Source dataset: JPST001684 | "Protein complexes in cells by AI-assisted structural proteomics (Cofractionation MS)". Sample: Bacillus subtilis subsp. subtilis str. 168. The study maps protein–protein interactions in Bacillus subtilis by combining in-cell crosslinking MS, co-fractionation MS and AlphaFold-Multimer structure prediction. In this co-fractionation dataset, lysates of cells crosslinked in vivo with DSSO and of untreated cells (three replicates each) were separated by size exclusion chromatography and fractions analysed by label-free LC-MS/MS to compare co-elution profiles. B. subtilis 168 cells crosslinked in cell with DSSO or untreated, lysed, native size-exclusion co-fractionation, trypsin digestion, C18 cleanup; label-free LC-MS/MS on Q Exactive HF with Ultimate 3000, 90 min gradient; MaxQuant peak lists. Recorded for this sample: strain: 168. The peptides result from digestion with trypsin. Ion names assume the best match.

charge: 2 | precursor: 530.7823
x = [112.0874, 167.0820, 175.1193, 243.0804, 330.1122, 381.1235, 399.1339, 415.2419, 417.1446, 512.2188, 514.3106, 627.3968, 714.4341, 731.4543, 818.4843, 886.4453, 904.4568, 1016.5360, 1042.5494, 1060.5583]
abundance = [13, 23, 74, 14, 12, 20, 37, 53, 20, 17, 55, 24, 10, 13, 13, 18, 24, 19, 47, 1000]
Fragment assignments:
112.0874  R-NH3 immonium
175.1193  y1
243.0804  b2
330.1122  b3
399.1339  b4-H2O
415.2419  y3-NH3
417.1446  b4
512.2188  b5-H2O
514.3106  y4-NH3
627.3968  y5-NH3
714.4341  y6-NH3
731.4543  y6
818.4843  y7
886.4453  b8
1060.5583  prec
ID: [Gln->pyro-Glu]-QMSSLVTRR (confidence 99%)
Modified residues: cyclisation to pyroglutamate on the N-terminus
Molecular formula: C43H77N15O14S
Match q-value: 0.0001
Protein match: Dihydrolipoyl dehydrogenase (pdhD, P21880)
Location: 218-226
Organism: Bacillus subtilis
Observed mass: 1059.550 Da
Residues the ladder does not order: Q1-M2, L5-R8